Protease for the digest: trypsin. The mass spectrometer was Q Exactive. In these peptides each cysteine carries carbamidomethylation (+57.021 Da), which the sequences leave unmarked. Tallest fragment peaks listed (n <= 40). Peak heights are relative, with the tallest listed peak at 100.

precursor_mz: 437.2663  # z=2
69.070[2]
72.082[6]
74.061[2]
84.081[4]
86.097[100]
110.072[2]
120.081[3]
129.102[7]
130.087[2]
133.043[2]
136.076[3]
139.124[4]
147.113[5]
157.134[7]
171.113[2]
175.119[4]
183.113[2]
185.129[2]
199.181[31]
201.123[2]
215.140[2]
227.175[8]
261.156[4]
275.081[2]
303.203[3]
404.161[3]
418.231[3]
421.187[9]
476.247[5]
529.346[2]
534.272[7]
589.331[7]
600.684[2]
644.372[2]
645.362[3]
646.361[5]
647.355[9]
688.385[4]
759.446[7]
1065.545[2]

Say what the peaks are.
147.11 is y1 +K, 261.16 is y2 +N, 421.19 is y3 +C, 534.27 is y4 +I, 647.36 is y5 +I, 227.18 is b2 +LI, 129.10 is y1-H2O, 130.09 is y1-NH3, 404.16 is y3-NH3, 199.18 is a2, 275.08 is internal CN, 84.08 is K-NH3 immonium, 86.10 is L/I immonium, 133.04 is C(cam) immonium

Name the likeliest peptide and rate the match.
LIIICNK
Est. probability: 0.99